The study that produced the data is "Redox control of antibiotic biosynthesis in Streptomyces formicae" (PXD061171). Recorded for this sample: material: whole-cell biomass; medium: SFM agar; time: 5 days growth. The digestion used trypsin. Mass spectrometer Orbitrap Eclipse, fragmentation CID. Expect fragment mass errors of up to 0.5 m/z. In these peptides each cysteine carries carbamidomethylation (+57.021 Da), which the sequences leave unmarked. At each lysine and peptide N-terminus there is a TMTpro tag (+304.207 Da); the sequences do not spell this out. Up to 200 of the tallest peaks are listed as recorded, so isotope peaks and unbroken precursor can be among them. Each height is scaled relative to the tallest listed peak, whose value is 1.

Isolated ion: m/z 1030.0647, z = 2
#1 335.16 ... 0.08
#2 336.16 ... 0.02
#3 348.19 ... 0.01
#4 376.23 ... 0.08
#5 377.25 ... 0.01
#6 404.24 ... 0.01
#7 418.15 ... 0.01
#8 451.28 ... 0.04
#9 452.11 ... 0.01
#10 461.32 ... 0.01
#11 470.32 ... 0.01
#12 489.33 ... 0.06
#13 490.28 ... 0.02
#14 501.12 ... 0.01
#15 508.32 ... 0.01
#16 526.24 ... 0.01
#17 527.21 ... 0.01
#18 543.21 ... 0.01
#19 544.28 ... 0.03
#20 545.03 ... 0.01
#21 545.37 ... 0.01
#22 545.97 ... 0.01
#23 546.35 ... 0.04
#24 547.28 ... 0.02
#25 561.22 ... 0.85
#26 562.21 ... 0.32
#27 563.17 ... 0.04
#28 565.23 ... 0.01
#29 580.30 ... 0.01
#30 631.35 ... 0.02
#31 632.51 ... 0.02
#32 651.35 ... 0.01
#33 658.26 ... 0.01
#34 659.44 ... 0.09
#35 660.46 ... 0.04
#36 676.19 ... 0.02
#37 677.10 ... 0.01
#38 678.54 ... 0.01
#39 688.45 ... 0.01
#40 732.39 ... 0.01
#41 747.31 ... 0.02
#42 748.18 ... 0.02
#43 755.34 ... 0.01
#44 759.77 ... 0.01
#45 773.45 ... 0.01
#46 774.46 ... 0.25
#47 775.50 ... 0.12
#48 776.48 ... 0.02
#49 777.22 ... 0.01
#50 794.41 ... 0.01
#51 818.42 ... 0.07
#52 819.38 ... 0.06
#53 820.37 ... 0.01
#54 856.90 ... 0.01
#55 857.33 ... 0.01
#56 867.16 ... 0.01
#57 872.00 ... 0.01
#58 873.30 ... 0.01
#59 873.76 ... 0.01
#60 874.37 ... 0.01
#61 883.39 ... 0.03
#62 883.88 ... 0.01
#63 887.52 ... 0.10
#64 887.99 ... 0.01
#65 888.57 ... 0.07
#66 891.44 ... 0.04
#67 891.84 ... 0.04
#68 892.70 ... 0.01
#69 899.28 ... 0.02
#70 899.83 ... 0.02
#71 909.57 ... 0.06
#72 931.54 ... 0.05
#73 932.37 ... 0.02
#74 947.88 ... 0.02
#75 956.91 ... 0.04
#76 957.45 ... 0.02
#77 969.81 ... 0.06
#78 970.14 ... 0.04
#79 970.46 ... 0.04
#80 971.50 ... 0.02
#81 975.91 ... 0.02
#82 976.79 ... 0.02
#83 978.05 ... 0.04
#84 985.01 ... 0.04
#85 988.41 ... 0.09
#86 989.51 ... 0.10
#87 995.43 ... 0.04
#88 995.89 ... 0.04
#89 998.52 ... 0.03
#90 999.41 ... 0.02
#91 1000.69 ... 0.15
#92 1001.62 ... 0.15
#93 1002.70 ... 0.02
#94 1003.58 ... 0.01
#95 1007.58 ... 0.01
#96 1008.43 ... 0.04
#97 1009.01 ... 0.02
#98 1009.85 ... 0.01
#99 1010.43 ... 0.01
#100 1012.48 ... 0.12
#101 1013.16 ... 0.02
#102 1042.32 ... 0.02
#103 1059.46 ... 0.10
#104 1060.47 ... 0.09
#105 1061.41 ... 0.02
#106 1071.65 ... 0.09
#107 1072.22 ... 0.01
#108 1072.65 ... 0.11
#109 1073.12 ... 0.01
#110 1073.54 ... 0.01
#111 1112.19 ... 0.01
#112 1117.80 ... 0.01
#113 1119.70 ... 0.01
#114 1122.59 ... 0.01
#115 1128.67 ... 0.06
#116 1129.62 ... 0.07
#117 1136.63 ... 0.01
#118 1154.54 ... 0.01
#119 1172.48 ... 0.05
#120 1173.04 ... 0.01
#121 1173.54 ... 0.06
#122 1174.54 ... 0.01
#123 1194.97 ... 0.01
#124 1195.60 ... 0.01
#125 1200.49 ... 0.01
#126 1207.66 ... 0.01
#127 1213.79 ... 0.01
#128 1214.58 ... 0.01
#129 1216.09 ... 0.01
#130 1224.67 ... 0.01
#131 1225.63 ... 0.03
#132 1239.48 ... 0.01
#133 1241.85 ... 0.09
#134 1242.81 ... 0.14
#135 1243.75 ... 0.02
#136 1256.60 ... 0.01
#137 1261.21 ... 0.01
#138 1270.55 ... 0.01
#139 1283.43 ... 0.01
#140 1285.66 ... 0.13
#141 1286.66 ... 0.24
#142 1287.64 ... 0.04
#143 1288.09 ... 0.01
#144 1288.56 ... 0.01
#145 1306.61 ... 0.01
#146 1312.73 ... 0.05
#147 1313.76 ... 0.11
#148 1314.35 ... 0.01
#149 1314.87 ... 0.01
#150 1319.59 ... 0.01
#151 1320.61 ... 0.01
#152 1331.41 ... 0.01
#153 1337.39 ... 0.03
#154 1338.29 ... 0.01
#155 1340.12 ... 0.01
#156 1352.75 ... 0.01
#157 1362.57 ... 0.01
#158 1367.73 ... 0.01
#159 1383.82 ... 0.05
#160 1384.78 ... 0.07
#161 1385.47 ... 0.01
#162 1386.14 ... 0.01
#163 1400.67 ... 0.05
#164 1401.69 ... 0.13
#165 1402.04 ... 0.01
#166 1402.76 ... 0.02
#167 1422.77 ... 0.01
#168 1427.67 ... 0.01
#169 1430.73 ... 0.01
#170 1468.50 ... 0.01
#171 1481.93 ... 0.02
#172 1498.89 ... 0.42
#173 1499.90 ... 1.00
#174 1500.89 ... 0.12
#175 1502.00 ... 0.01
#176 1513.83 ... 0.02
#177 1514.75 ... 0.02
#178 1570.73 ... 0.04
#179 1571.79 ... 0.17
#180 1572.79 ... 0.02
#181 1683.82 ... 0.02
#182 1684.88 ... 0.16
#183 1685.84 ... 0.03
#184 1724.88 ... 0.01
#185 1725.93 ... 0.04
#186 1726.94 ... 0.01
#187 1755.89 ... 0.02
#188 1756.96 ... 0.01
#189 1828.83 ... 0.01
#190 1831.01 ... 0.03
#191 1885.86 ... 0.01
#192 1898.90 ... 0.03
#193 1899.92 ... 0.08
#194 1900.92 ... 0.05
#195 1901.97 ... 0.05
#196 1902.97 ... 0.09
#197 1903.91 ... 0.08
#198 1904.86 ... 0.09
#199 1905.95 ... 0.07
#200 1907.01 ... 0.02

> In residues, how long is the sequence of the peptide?
A total of 17 residues.

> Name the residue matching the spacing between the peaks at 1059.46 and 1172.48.
Peak-to-peak difference 113.02; matches leucine or isoleucine (L/I), residue mass 113.08.

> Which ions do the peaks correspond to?
mz,ion
335.16,y2 +CR
561.22,y4 +PE
747.31,y6 +AD
818.42,y7 +A
931.54,y8 +L
988.41,y9 +G
1059.46,y10 +A
1172.48,y11 +L
1285.66,y12 +L
1400.67,y13 +D
1570.73,y15 +GI
1683.82,y16 +L
376.23,b1 +A
489.33,b2 +L
546.35,b3 +G
659.44,b4 +I
774.46,b5 +D
887.52,b6 +L
1000.69,b7 +L
1071.65,b8 +A
1128.67,b9 +G
1241.85,b10 +L
1312.73,b11 +A
1383.82,b12 +A
1498.89,b13 +D
544.28,y4-NH3
970.46,y9-H2O
631.35,a4
377.25,b1 M+1
490.28,b2 M+1
547.28,b3 M+1
562.21,y4 M+1
660.46,b4 M+1
775.50,b5 M+1
932.37,y8 M+1

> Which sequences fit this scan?
ALGIDLLAGLAADPECR
Posterior probability: 99%

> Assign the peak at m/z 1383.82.
mz=1383.82; ion=b12; description=the first 12 residues (ALGIDLLAGLAA), charge 1+

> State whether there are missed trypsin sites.
No site was missed.

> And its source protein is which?
Peptidase (KY5_1093c, A0A291Q2Z9), residues 133 to 149.